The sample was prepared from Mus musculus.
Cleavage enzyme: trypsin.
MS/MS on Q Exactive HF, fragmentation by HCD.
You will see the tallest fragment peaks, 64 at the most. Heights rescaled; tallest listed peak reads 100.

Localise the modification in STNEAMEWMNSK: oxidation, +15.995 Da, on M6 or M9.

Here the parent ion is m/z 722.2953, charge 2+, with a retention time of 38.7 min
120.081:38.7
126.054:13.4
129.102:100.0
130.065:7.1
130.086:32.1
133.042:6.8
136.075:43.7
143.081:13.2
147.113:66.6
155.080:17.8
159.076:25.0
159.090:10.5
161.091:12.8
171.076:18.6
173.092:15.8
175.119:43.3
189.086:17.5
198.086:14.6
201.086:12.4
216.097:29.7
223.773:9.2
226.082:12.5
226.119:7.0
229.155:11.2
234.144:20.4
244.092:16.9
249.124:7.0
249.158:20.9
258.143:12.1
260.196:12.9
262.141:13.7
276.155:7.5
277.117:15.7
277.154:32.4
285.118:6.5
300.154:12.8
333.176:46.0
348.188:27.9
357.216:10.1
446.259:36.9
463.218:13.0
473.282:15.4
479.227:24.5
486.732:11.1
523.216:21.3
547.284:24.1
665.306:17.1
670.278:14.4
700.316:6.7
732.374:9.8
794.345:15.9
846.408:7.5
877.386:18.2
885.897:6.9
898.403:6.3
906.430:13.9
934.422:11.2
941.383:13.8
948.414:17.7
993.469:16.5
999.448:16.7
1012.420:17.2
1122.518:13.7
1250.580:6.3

The modification must be on M6, not on M9, to fit y4 at 479.227, y5 at 665.306 and y6 at 794.345. The modification is assigned to M6: STNEAM(ox)EWMNSK.

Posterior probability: 0.99
Assigned peaks: 147.11 y1 | 234.14 y2 | 348.19 y3 | 479.23 y4 | 665.31 y5 | 794.35 y6 | 941.38 y7 | 1012.42 y8 | 189.09 b2 | 129.10 y1-H2O | 130.09 y1-NH3 | 877.39 y7-CH4SO | 171.08 b2-H2O | 285.12 b3-H2O | 161.09 a2 | 159.09 Imm-W